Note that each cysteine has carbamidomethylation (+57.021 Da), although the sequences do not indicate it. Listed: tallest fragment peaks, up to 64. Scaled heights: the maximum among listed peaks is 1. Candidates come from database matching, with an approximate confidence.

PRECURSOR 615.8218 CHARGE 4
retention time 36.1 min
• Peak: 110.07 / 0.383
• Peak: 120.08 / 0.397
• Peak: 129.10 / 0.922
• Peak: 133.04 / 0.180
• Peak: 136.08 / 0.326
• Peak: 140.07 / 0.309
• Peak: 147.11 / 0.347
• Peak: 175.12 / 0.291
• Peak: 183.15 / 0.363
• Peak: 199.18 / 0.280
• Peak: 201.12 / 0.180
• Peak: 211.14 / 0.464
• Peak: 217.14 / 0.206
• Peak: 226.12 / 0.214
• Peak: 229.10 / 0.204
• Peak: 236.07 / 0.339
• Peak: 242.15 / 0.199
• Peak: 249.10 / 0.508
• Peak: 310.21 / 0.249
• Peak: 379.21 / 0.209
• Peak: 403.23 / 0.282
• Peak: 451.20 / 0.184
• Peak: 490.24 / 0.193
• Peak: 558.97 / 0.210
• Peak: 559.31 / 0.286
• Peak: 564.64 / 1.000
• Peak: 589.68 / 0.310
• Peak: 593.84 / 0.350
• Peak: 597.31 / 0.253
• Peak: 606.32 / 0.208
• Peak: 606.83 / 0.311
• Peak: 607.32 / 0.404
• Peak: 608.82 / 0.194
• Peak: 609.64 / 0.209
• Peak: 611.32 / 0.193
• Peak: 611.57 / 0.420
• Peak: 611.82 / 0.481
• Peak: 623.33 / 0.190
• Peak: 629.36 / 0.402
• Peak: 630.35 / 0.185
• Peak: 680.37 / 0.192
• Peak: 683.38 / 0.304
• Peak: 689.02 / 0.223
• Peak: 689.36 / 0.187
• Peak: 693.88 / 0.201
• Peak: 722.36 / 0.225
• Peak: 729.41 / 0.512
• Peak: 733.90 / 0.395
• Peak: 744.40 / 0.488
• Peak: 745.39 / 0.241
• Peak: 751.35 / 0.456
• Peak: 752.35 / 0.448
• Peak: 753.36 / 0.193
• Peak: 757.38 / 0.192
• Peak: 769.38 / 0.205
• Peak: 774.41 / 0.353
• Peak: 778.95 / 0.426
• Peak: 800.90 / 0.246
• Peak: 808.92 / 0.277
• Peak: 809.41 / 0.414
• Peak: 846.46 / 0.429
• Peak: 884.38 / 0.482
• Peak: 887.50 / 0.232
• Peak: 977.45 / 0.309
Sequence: QHLQFDPQTHDLLLNEKLDR, probability 90%
Calculated mass: 2459.2557 Da
Precursor error: +1.0 ppm
Intensity explained: 31%
Bond coverage: 8 of 19
Measured neutral mass: 2459.258 Da
Order not shown by the fragments: Q1-L3, Q4-D6, P7-Q8, H10-L13, N15-K17, L18-D19
Labelled peaks: immonium H 110.07 | immonium F 120.08 | y1 175.12 | b2-NH3 249.10 | b3 379.21 | y3 403.23 | b4-NH3 490.24 | y14³⁺ 564.64 | parent-H2O⁴⁺ 611.32 | parent-NH3⁴⁺ 611.57 | y11²⁺ 683.38 | y12²⁺ 733.90 | b6-H2O 751.35 | y6 774.41 | y14²⁺ 846.46 | y7 887.50 | b8-NH3 977.45

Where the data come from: Sample conditions: run type: standard. Fragmentation was done with HCD. The sample consists of synthetic peptides.